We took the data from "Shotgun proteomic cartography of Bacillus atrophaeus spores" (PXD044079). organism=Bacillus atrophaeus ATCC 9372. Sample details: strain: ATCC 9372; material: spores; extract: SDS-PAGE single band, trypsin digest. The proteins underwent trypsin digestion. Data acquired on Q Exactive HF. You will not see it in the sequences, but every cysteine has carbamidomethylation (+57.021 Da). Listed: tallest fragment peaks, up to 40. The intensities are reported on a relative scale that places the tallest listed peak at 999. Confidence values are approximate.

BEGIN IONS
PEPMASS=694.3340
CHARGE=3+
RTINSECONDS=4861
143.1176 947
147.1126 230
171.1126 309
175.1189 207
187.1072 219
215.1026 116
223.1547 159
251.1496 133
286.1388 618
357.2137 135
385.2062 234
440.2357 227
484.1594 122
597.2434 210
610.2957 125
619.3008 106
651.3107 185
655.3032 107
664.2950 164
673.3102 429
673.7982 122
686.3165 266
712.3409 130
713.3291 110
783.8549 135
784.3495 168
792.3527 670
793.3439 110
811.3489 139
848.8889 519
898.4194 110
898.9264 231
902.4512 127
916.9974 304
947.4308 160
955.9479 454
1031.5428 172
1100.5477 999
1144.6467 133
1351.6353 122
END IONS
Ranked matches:
1. GIDVICGEHPTSLFDQHR [99%]
Monoisotopic mass: 2079.9796 Da
Error: +0.3 ppm
Cleavages seen: 10 of 17
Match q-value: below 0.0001
Order taken from the database: G1-I2, G7-E8, P10-T11, S12-D15, Q16-H17
Peaks accounted for: 175.1189 -> y1 | 440.2357 -> y3 | 902.4512 -> y7 | 1100.5477 -> y9 | 619.3008 -> y10 2+ | 712.3409 -> y12 2+ | 792.3527 -> y13 2+ | 848.8889 -> y14 2+ | 898.4194 -> y15 2+ | 955.9479 -> y16 2+ | 171.1126 -> b2 | 286.1388 -> b3 | 385.2062 -> b4 | 610.2957 -> y10-H2O 2+ | 783.8549 -> y13-NH3 2+ | 947.4308 -> y16-NH3 2+ | 143.1176 -> a2 | 357.2137 -> a4 | 187.1072 -> internal DV-CO | 215.1026 -> internal DV | 484.1594 -> internal CGEH | 784.3495 -> y13-NH3 2+ isotope | 898.9264 -> y15 2+ isotope